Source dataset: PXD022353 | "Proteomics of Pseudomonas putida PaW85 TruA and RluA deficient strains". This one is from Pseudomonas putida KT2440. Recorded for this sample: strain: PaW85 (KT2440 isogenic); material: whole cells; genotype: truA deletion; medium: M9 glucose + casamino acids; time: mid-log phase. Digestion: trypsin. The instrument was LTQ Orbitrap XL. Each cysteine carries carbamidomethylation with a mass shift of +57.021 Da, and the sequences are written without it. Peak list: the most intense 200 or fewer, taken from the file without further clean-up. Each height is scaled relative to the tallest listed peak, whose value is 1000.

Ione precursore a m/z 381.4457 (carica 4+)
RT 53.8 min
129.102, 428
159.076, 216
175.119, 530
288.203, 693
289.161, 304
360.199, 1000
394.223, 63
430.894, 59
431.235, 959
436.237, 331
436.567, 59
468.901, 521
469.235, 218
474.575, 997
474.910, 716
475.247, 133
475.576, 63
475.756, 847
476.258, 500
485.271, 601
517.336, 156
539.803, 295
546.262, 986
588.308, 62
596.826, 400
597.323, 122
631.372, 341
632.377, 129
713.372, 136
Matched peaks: 175.119 -> y_1 +R; 288.203 -> y_2 +I; 394.223 -> y_6(2+); 475.756 -> y_7(2+) +Y; 539.803 -> y_8(2+) +K; 360.199 -> y_8(3+); 596.826 -> y_9(2+) +N; 436.237 -> y_10(3+) +N; 474.575 -> y_11(3+) +D; 588.308 -> y_9-17(2+); 474.910 -> y_11(3+) isotope; 475.247 -> y_11(3+) 2nd isotope; 476.258 -> y_7(2+) isotope; 597.323 -> y_9(2+) isotope
Sequence: TDNNKYRDVEIR
Confidence: 0.99
Formula: C63H103N21O23
Calculated monoisotopic mass: 1521.7536 Da
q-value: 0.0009
Species: Pseudomonas putida
Residues the ladder does not order: R7-E10